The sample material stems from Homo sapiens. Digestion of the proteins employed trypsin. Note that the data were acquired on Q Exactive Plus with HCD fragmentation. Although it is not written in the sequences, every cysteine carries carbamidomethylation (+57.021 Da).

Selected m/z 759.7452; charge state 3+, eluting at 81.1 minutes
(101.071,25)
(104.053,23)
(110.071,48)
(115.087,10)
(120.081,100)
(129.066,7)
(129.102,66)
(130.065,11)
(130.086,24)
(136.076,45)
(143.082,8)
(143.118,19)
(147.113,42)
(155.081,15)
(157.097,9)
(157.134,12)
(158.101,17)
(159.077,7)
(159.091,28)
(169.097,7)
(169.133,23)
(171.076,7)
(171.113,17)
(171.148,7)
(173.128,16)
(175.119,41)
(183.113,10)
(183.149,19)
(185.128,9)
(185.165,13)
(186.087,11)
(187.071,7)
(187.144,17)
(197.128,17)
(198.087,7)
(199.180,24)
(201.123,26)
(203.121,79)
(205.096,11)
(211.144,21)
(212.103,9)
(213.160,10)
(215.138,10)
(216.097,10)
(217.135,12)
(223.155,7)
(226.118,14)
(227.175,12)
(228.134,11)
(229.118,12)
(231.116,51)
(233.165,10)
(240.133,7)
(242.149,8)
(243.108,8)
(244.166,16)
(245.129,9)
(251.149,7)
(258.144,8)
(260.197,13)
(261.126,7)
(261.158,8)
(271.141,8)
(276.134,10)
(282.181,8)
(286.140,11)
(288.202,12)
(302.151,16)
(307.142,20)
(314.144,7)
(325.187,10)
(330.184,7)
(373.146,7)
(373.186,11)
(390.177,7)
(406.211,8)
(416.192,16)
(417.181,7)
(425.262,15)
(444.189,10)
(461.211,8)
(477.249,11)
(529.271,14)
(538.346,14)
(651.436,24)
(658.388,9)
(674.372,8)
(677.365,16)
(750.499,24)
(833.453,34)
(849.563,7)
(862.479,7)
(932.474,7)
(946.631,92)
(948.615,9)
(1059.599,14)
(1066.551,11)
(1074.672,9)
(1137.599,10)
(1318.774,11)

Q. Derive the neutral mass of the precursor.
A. M = (m/z − 1.00728) × 3 = 2276.214 Da.

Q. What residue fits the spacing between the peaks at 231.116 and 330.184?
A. The interval measures 99.068 and matches valine (V), residue mass 99.068.

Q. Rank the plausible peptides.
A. MVVDAANSNGPFQPVVLLHIR [99%]

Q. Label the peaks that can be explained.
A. immonium Q (101.071), immonium M (104.053), immonium H (110.071), immonium F (120.081), y1 (175.119), a2 (203.121), b2 (231.116), internal-VDA (286.140), y2 (288.202), internal-GPF (302.151), internal-QPV (325.187), b3 (330.184), internal-NSNG (373.146), internal-PFQ (373.186), internal-NGPF (416.192), y3 (425.262), y4 (538.346), y5 (651.436), y6 (750.499), y7 (849.563), y9 (1074.672)

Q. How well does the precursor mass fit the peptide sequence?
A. Computed m/z 759.7439, giving +1.7 ppm error.

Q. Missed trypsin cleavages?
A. None were missed.

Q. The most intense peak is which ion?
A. The signal at m/z 120.081 is annotated immonium F: the immonium ion of phenylalanine.